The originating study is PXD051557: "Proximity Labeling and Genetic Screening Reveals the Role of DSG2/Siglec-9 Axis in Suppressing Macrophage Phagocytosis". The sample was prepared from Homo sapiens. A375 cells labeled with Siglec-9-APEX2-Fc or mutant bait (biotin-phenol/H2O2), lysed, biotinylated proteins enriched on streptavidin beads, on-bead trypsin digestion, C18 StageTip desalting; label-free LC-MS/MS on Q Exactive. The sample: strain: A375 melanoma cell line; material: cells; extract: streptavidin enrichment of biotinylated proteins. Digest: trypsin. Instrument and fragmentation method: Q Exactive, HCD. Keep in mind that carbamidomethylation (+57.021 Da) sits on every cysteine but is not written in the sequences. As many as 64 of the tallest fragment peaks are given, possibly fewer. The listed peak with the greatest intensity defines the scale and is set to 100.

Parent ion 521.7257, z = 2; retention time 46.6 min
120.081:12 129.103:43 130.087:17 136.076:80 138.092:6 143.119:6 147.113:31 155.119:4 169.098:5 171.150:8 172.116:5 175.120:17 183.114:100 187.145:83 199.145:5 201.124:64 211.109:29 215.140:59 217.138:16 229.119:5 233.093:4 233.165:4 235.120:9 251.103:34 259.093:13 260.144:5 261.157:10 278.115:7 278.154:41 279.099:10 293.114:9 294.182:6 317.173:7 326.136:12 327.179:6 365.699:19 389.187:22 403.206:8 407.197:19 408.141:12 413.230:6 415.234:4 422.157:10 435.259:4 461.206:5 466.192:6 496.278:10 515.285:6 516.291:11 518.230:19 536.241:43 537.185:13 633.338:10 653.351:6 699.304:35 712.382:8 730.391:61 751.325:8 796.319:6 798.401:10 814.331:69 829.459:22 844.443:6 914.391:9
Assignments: y1-18 = 129.103, y1-17 = 130.087, imm Y = 136.076, y1 = 147.113, a2 = 201.124, b2-18 = 211.109, b2 = 229.119, y2-18 = 260.144, y2 = 278.154, b3-18 = 326.136, y3-18 = 389.187, y3 = 407.197, DYE internal = 408.141, YEE internal = 422.157, y4-18 = 518.230, y4 = 536.241, DYEE internal = 537.185, y5 = 699.304, y6-18 = 796.319, y6 = 814.331
Best match: EVDYEEMK, firm
Elemental formula: C44H67N9O18S; Calculated monoisotopic mass: 1041.4325 Da; Mass error: +4.2 ppm; Protein: Desmoglein-2 (DSG2, Q14126); Residues: 339-346